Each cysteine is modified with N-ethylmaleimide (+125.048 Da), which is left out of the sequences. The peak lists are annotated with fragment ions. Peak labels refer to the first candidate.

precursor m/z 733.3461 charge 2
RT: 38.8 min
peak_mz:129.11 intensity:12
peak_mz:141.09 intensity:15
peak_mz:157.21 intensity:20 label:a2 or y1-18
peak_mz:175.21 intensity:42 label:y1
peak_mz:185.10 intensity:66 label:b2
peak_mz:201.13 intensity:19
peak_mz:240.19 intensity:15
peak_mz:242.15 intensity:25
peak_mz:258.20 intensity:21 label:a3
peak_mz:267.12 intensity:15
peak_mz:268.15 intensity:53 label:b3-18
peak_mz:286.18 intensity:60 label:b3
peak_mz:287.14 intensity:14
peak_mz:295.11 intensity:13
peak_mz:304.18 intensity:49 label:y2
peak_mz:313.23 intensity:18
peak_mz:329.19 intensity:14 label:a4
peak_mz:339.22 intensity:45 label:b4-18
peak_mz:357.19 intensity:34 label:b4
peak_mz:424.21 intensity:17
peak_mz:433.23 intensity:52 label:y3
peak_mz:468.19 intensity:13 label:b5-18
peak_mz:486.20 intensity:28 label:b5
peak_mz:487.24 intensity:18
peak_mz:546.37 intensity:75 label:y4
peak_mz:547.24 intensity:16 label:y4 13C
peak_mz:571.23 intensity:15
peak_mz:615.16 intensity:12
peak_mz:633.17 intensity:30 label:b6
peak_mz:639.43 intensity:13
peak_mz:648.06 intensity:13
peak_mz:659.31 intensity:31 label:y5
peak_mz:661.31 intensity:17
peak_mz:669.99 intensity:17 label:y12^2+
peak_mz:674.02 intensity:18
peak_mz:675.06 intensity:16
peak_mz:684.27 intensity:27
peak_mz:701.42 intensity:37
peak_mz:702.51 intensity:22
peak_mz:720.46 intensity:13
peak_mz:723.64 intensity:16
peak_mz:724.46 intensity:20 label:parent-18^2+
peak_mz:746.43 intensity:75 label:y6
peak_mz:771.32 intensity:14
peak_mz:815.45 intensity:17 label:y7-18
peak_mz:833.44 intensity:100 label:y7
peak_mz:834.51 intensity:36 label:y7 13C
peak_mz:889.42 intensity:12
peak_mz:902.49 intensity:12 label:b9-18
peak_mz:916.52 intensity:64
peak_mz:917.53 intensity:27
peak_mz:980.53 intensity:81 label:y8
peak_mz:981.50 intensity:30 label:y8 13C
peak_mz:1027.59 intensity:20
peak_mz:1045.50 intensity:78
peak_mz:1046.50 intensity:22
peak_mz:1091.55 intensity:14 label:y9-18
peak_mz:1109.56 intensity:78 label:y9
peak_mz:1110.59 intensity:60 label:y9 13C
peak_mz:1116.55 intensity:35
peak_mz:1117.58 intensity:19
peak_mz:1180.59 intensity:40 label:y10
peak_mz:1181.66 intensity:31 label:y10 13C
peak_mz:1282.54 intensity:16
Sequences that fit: {"[Delta:H(2)C(2)]-TGTAEM[Oxidation]SSILEER": "85%", "none of these": "15%"}
Monoisotopic mass: 1464.6766 Da | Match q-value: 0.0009

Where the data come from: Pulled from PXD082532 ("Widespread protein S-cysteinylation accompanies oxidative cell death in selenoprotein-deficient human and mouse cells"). Species listed for the study: Homo sapiens and Mus musculus. Sample details: extract: in-gel tryptic digest. Cleaved with trypsin. The spectra come from Orbitrap Fusion Lumos, and fragmentation was by HCD. The fragment scans are low resolution (about ±0.5 m/z).